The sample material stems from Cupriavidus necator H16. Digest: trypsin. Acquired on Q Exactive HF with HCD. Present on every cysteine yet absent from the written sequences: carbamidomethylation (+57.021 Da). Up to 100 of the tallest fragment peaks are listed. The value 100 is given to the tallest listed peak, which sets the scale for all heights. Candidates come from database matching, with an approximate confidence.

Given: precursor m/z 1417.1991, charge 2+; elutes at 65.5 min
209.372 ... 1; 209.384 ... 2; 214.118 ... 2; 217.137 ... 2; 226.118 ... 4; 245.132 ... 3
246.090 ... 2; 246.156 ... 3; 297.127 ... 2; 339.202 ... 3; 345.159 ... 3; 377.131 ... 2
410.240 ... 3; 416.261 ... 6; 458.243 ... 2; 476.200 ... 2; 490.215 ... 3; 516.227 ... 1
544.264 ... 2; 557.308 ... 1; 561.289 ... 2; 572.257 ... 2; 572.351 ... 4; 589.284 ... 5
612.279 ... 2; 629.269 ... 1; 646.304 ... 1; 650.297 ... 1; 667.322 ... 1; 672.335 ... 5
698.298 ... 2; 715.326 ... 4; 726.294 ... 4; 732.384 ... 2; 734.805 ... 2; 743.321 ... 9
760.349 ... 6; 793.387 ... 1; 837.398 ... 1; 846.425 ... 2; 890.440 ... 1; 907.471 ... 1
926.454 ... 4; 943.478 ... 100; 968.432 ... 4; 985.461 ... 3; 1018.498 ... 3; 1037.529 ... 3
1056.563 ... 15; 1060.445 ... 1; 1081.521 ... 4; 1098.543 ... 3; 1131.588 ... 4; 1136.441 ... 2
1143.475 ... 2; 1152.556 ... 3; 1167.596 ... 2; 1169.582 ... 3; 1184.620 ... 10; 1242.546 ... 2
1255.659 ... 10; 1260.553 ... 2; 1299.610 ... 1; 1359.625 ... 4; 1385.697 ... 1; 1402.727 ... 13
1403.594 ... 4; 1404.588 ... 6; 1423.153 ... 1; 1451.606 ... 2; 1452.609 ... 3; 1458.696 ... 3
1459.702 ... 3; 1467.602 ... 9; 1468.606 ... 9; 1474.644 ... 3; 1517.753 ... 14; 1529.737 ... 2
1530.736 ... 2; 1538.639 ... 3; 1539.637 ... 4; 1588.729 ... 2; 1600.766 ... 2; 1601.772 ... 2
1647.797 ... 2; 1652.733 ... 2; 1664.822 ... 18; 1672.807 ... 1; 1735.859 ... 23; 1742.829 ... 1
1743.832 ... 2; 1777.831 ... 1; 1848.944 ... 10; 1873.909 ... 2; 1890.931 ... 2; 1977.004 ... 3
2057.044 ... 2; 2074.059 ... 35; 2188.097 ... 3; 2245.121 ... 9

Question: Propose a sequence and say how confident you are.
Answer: LMMNVGNPQLAFDFAQIPNCGVGLAR - near certain, 99%

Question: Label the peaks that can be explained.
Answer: 943.48 (y9), 2074.06 (y19), 1735.86 (y16), 1664.82 (y15), 1056.56 (y10), 1517.75 (y14), 1402.73 (y13), 1255.66 (y12), 1184.62 (y11), 1848.94 (y17), 2245.12 (y21), 743.32 (b7-NH3), 416.26 (y4), 760.35 (b7), 589.28 (b5), 672.34 (int(PQLAFD)), 968.43 (b9-NH3), 226.12 (int(PQ)), 572.35 (y6), 926.45 (y9-NH3), 1081.52 (b10-NH3), 490.22 (b4), 1098.54 (b10), 245.13 (b2), 2188.10 (y20), 246.16 (y2), 339.20 (int(PQL)), 410.24 (int(PQLA)), 1152.56 (b11-NH3), 345.16 (int(MNV)), 985.46 (b9), 1037.53 (y19 2+), 1977.00 (y18), 1169.58 (b11), 732.38 (y7), 246.09 (int(MN)), 476.20 (int(MMNV)), 1167.60 (y11-NH3), 561.29 (a5), 572.26 (b5-NH3), 846.43 (y8), 2057.04 (y19-NH3), 1890.93 (b17), 1873.91 (b17-NH3), 214.12 (int(NV)), 377.13 (int(MMN)), 217.14 (a2), 1647.80 (y15-NH3), 557.31 (int(PQLAF)), 646.30 (b6), 1777.83 (b16), 1385.70 (y13-NH3)

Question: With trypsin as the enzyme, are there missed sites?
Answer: There are none.

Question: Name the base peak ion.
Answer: m/z 943.478 is due to y9, that is, the last 9 residues (PNCGVGLAR), charge 1+.

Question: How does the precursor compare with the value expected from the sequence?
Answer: A theoretical m/z of 1417.2009 puts the error at -1.3 ppm.